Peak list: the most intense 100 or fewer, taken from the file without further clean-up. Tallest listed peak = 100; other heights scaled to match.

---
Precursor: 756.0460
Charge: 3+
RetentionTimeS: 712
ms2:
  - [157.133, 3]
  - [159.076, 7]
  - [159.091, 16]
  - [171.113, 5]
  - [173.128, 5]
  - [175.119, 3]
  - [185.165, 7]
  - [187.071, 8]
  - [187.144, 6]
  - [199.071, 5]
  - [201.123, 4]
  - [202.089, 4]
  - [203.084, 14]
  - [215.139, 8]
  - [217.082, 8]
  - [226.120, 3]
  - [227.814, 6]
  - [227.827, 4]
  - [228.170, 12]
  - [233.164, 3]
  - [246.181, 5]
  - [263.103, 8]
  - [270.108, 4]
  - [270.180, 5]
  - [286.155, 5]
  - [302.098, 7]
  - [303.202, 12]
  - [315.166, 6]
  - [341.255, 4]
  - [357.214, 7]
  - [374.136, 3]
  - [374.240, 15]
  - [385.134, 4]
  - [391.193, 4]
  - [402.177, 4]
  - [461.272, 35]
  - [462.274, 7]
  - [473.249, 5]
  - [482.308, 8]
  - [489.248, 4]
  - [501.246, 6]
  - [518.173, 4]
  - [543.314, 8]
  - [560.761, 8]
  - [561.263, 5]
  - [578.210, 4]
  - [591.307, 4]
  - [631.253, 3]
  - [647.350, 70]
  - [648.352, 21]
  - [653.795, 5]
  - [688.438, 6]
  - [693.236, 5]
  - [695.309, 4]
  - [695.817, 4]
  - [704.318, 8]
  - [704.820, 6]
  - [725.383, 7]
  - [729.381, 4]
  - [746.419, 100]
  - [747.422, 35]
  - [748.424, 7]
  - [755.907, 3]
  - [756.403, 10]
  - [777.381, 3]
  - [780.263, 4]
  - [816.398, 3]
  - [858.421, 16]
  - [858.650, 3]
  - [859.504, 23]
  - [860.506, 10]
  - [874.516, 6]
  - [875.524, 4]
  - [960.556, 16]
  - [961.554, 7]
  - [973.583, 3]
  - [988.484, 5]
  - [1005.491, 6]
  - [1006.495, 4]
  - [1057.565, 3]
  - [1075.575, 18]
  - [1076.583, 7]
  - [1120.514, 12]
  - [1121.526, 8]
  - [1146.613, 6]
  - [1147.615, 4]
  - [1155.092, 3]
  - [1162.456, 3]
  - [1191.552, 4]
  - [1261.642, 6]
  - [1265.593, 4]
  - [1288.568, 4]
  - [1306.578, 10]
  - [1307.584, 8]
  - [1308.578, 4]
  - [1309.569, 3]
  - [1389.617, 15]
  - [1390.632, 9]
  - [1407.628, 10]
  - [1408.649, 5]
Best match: VKLSN[Deamidated]GEEFDADTIVWSAGVK
How sure: 95%
Neutral mass: 2265.116 Da
Labelled peaks: y7 (746.419), y6 (647.350), y7 M+1 (747.422), y5 (461.272), y8 (859.504), y6 M+1 (648.352), y10 (1075.575), Imm-W (159.091), b8 (858.421), y9 (960.556), b13-H2O (1389.617), y4 (374.240), y3 (303.202), b10 (1120.514), b2 (228.170), y8 M+1 (860.506), b12 (1306.578), b13 (1407.628), b13-H2O M+1 (1390.632), b10 M+1 (1121.526), b5 (543.314), int(DT) (217.082), int(TI) (215.139), int(FD) (263.103), b13²⁺ (704.318), b10²⁺ (560.761), b12 M+1 (1307.584), int(GE) (187.071), y4-NH3 (357.214), y10 M+1 (1076.583), int(N[Deamidated]GE) (302.098), y5 M+1 (462.274), int(SA) (159.076), y9 M+1 (961.554), y7 M+2 (748.424), int(TI-CO) (187.144), y12 (1261.642), b9 (1005.491), b13²⁺ M+1 (704.820), y11 (1146.613), int(SAGV) (315.166), int(DT-H2O) (199.071), int(LS-CO) (173.128), b12²⁺ (653.795), b10²⁺ M+1 (561.263), y2 (246.181), int(VW) (286.155), b11 (1191.552), b3 (341.255), int(LS) (201.123), y11 M+1 (1147.615), b7 (729.381), b9 M+1 (1006.495), b13-H2O²⁺ M+1 (695.817), b12-H2O (1288.568), int(WSAG) (402.177), b13-H2O²⁺ (695.309), b12 M+2 (1308.578), y10-H2O (1057.565)

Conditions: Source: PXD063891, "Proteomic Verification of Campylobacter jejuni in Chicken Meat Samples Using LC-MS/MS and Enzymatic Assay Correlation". Experimental condition: material: bacterial colonies isolated from retail chicken meat; medium: selective agar, microaerobic, 37 °C; extract: whole-cell lysate, in-gel trypsin digest. Digestion: trypsin. Acquisition instrument: Orbitrap Exploris 240.